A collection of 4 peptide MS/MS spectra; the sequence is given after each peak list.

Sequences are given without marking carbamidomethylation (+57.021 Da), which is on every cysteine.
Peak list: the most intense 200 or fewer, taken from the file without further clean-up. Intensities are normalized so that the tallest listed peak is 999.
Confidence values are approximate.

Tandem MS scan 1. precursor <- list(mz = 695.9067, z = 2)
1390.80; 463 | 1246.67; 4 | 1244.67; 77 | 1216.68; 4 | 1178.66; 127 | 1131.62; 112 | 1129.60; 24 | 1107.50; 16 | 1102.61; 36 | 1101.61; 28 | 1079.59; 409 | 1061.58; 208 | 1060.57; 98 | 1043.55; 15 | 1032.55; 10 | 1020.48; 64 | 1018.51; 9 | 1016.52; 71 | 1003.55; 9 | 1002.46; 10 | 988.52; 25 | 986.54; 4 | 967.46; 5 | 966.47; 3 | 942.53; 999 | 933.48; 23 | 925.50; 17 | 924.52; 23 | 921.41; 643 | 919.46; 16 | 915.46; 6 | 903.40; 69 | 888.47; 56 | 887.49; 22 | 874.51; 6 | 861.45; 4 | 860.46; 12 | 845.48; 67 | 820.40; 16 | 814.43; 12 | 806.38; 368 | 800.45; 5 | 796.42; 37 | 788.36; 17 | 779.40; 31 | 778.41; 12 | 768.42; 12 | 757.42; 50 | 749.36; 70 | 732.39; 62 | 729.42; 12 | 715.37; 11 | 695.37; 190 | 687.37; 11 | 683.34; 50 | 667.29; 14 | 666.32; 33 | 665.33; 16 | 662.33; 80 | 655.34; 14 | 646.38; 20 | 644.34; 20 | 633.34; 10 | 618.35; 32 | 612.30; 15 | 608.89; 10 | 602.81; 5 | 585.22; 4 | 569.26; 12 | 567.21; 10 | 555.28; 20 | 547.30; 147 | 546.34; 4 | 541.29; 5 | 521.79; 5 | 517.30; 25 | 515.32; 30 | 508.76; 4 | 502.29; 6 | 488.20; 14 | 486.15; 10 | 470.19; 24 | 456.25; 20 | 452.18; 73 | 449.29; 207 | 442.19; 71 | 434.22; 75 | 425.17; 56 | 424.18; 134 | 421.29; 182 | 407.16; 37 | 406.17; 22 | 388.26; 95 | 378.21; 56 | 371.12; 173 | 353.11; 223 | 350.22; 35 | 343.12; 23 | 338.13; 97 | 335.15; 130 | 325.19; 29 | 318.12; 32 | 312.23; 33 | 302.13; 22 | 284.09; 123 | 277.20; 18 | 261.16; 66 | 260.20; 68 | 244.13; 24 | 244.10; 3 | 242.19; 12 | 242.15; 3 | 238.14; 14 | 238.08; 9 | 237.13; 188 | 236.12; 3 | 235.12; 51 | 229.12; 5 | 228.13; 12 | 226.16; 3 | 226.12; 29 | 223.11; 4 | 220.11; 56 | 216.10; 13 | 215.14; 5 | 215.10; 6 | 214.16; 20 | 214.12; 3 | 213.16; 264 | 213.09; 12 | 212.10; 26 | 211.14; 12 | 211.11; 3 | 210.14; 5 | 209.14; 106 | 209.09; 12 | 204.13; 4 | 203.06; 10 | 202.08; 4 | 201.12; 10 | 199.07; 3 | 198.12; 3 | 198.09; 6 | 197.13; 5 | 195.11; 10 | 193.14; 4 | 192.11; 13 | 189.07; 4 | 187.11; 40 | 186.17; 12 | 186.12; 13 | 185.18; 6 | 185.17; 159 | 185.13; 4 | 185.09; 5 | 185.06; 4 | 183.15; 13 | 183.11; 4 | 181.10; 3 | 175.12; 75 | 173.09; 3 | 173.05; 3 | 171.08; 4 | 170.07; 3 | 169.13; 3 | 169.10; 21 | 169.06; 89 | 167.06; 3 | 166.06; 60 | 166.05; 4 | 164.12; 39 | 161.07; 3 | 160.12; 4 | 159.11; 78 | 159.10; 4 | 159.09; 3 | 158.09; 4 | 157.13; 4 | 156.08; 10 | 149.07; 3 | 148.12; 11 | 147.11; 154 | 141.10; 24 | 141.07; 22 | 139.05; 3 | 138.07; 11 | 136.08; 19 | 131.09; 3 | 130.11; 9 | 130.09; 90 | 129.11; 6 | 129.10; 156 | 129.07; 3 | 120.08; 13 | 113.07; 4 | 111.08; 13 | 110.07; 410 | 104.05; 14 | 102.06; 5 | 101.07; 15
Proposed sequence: VIVHPLNTEGALK
How sure: 0.99
Mods: none
Peaks accounted for: 101.07: int GA-CO | 102.06: imm E | 110.07: imm H | 111.08: imm H 13C | 129.07: int GA | 129.10: y1-H2O | 130.09: y1-NH3 | 130.11: y1-H2O 13C | 131.09: y1-NH3 13C | 147.11: y1 | 148.12: y1 13C | 157.13: int AL-CO | 183.15: int PL-CO | 185.13: int AL | 185.17: a2 | 186.17: a2 13C | 198.09: int NT-H2O | 209.14: int VH-CO | 210.14: int VH-CO 13C | 211.14: int PL | 213.16: b2 | 214.16: b2 13C | 216.10: int NT | 228.13: int LN | 235.12: int HP | 236.12: int HP 13C | 237.13: int VH | 238.14: int VH 13C | 242.15: int GAL | 242.19: y2-H2O | 260.20: y2 | 312.23: b3 | 325.19: int PLN | 350.22: int IVH | 388.26: y4 | 421.29: a4 | 449.29: b4 | 517.30: y5 | 521.79: b10-H2O 2+ | 546.34: b5 | 555.28: int PLNTE | 612.30: int PLNTEG | 618.35: y6 | 646.38: y12 2+ | 715.37: y7-NH3 | 732.39: y7 | 845.48: y8 | 924.52: y9-H2O | 925.50: y9-NH3 | 942.53: y9 | 1003.55: b9 | 1043.55: b10-NH3 | 1060.57: b10 | 1061.58: y10-H2O | 1079.59: y10 | 1131.62: b11 | 1178.66: y11 | 1390.80: precursor

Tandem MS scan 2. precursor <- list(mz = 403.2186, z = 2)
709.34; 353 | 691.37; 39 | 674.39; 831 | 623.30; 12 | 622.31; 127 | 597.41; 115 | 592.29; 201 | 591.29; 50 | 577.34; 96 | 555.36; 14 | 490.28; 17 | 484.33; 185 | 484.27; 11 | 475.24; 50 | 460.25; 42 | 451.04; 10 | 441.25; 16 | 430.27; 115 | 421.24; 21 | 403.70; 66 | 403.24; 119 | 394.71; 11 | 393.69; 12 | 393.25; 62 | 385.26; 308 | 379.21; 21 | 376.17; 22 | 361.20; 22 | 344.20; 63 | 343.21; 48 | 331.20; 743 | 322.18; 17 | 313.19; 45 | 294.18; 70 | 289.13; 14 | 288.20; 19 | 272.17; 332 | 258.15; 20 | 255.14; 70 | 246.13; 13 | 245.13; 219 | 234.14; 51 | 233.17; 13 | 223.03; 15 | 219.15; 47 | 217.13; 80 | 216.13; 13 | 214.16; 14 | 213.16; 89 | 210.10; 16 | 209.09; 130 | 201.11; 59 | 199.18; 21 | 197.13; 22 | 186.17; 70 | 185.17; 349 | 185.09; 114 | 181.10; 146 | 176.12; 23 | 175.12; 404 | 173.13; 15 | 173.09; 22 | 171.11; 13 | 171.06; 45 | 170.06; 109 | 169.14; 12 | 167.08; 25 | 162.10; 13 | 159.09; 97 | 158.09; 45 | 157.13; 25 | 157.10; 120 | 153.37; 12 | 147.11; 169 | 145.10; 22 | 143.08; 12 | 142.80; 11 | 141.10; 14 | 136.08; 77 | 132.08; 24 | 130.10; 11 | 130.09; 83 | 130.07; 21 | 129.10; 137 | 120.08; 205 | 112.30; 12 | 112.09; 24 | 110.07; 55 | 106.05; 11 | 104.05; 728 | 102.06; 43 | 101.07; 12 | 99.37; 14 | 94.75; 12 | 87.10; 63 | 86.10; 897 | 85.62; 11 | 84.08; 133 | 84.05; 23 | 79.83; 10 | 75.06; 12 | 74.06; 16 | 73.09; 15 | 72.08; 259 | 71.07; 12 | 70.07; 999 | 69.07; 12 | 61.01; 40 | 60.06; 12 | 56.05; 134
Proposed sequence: MPFVPSK
How sure: 0.99
Mods: none
Peaks accounted for: 70.07: imm P | 71.07: imm P 13C | 72.08: imm V | 73.09: imm V 13C | 84.08: imm K-NH3 | 104.05: imm M | 120.08: imm F | 129.10: y1-H2O | 130.09: y1-NH3 | 147.11: y1 | 157.10: int PS-CO | 167.08: int PS-H2O | 169.14: int VP-CO | 185.09: int PS | 197.13: int VP | 201.11: a2 | 216.13: y2-H2O | 217.13: int PF-CO | 234.14: y2 | 245.13: int PF | 246.13: int PF 13C | 313.19: y3-H2O | 331.20: y3 | 344.20: int PFV | 376.17: b3 | 430.27: y4 | 475.24: b4 | 577.34: y5 | 674.39: y6

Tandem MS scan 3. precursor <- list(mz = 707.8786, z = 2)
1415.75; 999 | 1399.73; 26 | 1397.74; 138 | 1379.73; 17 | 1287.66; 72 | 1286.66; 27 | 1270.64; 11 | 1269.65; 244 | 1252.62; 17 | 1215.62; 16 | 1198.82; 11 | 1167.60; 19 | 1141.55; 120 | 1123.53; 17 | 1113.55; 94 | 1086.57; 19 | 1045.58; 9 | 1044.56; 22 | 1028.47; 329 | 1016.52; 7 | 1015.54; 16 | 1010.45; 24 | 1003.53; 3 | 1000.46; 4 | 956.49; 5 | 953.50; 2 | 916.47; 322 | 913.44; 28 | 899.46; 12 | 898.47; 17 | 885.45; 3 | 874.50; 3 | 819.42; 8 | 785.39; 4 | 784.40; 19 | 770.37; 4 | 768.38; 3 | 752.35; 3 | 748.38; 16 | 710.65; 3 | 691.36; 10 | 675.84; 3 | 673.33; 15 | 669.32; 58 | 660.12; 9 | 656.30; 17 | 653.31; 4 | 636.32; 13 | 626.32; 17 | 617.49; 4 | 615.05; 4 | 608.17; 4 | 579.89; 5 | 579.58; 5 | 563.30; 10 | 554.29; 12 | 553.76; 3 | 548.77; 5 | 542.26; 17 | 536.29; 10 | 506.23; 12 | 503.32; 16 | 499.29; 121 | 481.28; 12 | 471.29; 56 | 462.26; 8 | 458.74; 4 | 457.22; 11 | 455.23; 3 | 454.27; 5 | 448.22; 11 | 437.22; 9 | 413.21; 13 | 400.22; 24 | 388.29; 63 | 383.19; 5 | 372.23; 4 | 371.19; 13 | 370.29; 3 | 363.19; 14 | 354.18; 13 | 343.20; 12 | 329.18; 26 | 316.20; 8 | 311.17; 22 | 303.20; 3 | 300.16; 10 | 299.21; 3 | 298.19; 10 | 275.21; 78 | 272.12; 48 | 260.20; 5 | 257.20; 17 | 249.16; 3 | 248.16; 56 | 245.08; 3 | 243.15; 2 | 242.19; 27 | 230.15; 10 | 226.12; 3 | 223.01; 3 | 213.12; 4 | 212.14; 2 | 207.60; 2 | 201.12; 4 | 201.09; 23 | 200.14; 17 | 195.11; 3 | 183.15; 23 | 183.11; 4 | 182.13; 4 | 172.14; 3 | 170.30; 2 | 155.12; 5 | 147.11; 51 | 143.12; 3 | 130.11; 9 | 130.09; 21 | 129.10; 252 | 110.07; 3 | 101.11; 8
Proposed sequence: KAEAVPAGQTVDTK
How sure: 0.99
Mods: none
Peaks accounted for: 101.11: a1 | 129.10: y1-H2O | 130.09: y1-NH3 | 130.11: y1-H2O 13C | 147.11: y1 | 172.14: a2 | 182.13: b2-H2O | 183.11: b2-NH3 | 200.14: b2 | 226.12: int PAG | 230.15: y2-H2O | 248.16: y2 | 249.16: y2 13C | 272.12: int AEA | 300.16: int EAV | 311.17: b3-H2O | 329.18: b3 | 354.18: int PAGQ | 363.19: y3 | 371.19: int AEAV | 372.23: a4 | 383.19: b4-NH3 | 400.22: b4 | 455.23: int PAGQT | 458.74: y9 2+ | 462.26: y4 | 471.29: a5 | 481.28: b5-H2O | 499.29: b5 | 554.29: int PAGQTV | 563.30: y5 | 626.32: b13-NH3 2+ | 691.36: y6 | 748.38: y7 | 819.42: y8 | 898.47: y9-H2O | 916.47: y9 | 1015.54: y10 | 1086.57: y11 | 1167.60: b12 | 1215.62: y12 | 1286.66: y13

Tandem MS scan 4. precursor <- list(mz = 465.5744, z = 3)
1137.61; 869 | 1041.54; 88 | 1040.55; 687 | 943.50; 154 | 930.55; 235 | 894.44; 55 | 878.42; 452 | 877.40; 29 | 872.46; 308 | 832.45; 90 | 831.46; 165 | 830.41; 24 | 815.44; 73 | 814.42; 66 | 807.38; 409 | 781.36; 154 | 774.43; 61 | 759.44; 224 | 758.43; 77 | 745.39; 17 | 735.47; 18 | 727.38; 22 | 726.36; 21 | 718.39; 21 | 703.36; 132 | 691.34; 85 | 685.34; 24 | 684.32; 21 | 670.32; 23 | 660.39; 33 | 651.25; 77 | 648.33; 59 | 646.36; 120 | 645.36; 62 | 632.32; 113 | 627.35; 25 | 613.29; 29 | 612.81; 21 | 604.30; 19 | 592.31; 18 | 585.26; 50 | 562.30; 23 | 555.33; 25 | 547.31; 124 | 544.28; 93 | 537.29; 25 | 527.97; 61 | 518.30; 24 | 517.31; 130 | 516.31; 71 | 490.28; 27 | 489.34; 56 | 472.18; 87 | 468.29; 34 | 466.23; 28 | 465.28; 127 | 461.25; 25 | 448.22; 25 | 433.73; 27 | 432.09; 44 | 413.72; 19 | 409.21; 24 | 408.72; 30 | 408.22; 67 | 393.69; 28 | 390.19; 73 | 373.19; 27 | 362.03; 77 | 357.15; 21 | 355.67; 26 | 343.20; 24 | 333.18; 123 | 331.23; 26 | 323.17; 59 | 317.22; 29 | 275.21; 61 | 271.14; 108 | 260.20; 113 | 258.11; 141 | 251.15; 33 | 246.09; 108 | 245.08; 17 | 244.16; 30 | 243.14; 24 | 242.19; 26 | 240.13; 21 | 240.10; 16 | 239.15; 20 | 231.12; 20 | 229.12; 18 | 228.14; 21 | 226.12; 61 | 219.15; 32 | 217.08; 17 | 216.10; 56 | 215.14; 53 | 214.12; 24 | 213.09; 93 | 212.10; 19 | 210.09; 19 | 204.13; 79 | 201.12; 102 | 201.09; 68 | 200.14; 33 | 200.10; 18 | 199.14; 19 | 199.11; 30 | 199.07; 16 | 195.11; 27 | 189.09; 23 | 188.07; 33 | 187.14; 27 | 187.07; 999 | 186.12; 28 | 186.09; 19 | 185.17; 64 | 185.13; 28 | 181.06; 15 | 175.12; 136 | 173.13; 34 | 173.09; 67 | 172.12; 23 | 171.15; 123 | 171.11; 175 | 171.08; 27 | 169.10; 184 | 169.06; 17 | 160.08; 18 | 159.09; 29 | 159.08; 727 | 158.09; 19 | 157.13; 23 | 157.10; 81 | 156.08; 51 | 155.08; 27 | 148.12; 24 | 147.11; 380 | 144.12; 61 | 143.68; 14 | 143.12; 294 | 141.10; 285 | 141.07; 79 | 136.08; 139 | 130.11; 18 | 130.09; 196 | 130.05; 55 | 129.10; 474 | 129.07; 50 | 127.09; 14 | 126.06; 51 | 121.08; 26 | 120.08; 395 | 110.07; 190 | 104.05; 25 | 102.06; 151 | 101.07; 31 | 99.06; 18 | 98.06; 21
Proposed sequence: DAAPPAGPYSHAIK
How sure: 0.99
Mods: none
Peaks accounted for: 110.07: imm H | 129.10: y1-H2O | 130.09: y1-NH3 | 130.11: y1-H2O 13C | 136.08: imm Y | 147.11: y1 | 148.12: y1 13C | 159.08: a2 | 160.08: a2 13C | 169.06: b2-H2O | 187.07: b2 | 188.07: b2 13C | 226.12: int PAG | 240.10: b3-H2O | 240.13: int AAP | 242.19: y2-H2O | 258.11: b3 | 260.20: y2 | 323.17: int PPAG | 331.23: y3 | 408.22: y7 2+ | 468.29: y4 | 555.33: y5 | 718.39: y6 | 815.44: y7 | 872.46: y8 | 943.50: y9 | 1040.55: y10 | 1137.61: y11

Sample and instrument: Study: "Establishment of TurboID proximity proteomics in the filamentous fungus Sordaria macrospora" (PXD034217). The sample material stems from Sordaria macrospora. Enzymatic digestion was performed using trypsin. The peptides were measured on Q Exactive HF. Fragments with a clear isotope pattern were recalculated as singly charged ions.